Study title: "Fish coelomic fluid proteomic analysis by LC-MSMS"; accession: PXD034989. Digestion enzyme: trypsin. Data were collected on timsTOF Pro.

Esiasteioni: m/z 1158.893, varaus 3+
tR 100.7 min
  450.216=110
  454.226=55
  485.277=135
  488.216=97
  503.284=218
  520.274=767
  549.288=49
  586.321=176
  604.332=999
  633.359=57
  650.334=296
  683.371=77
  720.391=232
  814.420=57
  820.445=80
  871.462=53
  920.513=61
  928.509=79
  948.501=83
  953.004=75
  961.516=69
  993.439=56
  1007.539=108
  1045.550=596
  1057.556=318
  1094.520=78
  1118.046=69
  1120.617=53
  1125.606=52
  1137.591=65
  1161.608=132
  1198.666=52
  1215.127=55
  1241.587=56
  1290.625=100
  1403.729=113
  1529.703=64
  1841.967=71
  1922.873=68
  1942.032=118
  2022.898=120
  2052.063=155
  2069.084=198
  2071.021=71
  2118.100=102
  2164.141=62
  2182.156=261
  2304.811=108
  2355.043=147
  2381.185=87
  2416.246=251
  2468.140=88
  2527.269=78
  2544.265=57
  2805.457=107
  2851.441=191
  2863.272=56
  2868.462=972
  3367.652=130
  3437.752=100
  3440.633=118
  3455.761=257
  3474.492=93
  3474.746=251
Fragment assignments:
520.274 → y4+
633.359 → y5+ +L
720.391 → y6+ +S
920.513 → y8+ +SL
1007.539 → y9+ +S
1120.617 → y10+ +I
2071.021 → y19+
2381.185 → y21+ +FY
1094.520 → b9+
1241.587 → b10+ +F
2355.043 → b20+
2468.140 → b21+ +I
1922.873 → b16-NH3+
2022.898 → b17-H2O+
Likeliest peptide: FVNTFQEEVFYAFDTTTGQEISSLSLPFEK
Confidence: 90%
Modifications: none | Elemental formula: C161H232N34O52 | Theoretical neutral mass: 3473.6555 Da | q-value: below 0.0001 | Source protein: Olfactomedin-4-like (LOC109051153, A0A8C1K8M4) | Neutral mass: 3473.657 Da